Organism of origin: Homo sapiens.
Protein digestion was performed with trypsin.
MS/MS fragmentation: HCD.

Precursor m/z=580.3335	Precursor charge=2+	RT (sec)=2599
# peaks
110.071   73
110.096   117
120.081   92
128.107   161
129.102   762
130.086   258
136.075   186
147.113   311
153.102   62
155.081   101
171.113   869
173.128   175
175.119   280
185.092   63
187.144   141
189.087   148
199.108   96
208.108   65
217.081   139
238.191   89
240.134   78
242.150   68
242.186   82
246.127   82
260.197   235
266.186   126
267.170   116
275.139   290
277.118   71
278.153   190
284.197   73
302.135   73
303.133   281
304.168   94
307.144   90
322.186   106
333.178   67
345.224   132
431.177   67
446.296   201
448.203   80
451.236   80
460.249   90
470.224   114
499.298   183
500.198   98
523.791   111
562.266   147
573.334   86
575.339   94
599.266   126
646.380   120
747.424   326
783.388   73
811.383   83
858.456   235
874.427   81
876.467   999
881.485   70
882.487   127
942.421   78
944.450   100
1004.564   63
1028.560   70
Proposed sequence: (ac)-LKETAESVLK
Certainty: confident
Modified residues: acetylation on the N-terminus; Molecular formula: C51H90N12O18; Calculated mass: 1158.6496 Da; Precursor mass error: +2.4 ppm; Explained intensity: 42%; Cleavages seen: 8 of 9; Organism: Homo sapiens; Order not fixed by the main ion series: S7-V8
What each peak is: y8 (876.467); y1-H2O (129.102); y7 (747.424); y1 (147.113); y1-NH3 (130.086); y2 (260.197); y8-H2O (858.456); y4 (446.296); a1 (128.107); b2-H2O (266.186); y6 (646.380); b2-NH3 (267.170); y5 (575.339); y2-H2O (242.186); internal ETA (302.135); b2 (284.197); b7-H2O (783.388); internal ETAE (431.177); y9 (1004.564)